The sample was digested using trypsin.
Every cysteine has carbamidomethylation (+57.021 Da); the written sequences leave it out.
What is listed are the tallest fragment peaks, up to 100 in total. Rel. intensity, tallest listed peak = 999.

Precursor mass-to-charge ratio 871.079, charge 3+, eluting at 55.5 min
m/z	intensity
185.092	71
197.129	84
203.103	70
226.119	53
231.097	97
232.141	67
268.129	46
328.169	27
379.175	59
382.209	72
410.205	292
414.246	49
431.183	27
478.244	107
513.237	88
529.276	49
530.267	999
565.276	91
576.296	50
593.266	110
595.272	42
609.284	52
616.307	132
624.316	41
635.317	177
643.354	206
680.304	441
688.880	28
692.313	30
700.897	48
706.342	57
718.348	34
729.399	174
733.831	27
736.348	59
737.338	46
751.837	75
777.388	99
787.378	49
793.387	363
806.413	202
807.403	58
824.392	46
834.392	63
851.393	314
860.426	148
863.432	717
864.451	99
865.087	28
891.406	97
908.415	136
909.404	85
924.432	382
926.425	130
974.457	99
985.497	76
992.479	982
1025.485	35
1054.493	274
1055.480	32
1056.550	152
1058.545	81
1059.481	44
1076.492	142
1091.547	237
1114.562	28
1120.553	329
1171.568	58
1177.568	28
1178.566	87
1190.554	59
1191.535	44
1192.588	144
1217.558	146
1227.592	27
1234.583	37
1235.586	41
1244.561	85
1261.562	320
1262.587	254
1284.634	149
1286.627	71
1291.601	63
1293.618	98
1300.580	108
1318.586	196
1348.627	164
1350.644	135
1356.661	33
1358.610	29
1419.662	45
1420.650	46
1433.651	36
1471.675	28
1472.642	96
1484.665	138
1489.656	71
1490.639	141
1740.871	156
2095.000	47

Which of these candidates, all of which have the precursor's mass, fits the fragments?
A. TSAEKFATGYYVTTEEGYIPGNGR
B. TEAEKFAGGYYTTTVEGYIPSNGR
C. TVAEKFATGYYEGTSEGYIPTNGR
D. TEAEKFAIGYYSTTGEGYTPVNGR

B; TEAEKFAGGYYTTTVEGYIPSNGR. Number of matched b and y ions: 6 for A, 21 for B, 3 for C and 10 for D.

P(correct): 0.99
Fragment matches: int. PS 185.092; a2 203.103; b2 231.097; y2 232.141; b4 431.183; y5-NH3 513.237; y5 530.267; b11++ 609.284; y6 643.354; b6 706.342; b14-H2O++ 751.837; b7 777.388; y7 806.413; b8 834.392; y8 863.432; prec-H2O+++ 865.087; b9 891.406; y17-NH3++ 909.404; y9-H2O 974.457; y9 992.479; b10 1054.493; y10 1091.547; b22++ 1190.554; y11 1192.588; b11 1217.558; y12 1293.618; b12-H2O 1300.580; b12 1318.586; b13 1419.662